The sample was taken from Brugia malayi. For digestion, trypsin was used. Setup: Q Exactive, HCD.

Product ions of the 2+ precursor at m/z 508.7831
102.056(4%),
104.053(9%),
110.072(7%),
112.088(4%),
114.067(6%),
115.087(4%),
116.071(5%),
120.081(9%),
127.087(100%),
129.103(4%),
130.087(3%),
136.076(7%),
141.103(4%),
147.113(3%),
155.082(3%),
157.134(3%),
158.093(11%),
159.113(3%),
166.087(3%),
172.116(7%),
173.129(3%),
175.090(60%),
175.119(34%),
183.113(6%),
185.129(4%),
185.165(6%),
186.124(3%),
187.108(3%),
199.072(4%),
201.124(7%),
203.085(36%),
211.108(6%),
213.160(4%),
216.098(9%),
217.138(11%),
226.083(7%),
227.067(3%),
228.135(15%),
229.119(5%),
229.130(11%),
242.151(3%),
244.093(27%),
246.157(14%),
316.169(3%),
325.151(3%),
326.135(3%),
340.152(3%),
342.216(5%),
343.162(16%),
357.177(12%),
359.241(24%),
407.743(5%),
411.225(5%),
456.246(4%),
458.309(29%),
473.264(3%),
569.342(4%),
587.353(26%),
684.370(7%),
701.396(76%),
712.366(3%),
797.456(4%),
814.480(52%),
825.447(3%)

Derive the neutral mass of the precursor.
With 1.00728 as the proton mass, (m/z − 1.00728) × 2 = 1015.552 Da.

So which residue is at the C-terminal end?
It is arginine (R).

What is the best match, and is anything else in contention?
AMINEVIAR
Confidence in the match: 99%

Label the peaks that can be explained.
| m/z | ion |
|---|---|
| 102.056 | imm E |
| 104.053 | imm M |
| 112.088 | imm R-NH3 |
| 157.134 | internal IA-CO |
| 158.093 | y1-NH3 |
| 175.090 | a2 |
| 175.119 | y1 |
| 185.129 | internal IA |
| 185.165 | internal VI-CO |
| 201.124 | internal EV-CO |
| 203.085 | b2 |
| 211.108 | internal EV-H2O |
| 213.160 | internal VI |
| 216.098 | internal NE-CO |
| 226.083 | internal NE-H2O |
| 228.135 | internal IN |
| 229.119 | internal EV |
| 229.130 | y2-NH3 |
| 244.093 | internal NE |
| 246.157 | y2 |
| 316.169 | b3 |
| 325.151 | internal NEV-H2O |
| 342.216 | y3-NH3 |
| 343.162 | internal NEV |
| 357.177 | internal INE |
| 359.241 | y3 |
| 407.743 | y7^2 |
| 456.246 | internal INEV |
| 458.309 | y4 |
| 473.264 | y8^2 |
| 569.342 | y5-H2O |
| 587.353 | y5 |
| 684.370 | y6-NH3 |
| 701.396 | y6 |
| 797.456 | y7-NH3 |
| 814.480 | y7 |

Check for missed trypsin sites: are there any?
No, none.

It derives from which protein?
KH domain containing protein (Bm2631, A0A4E9FW43), residues 329 to 337; the same sequence is also encoded elsewhere (other genes: 4).

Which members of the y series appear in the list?
y1, y2, y3, y4, y5, y6, y7 and y8.

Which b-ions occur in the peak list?
b2 and b3.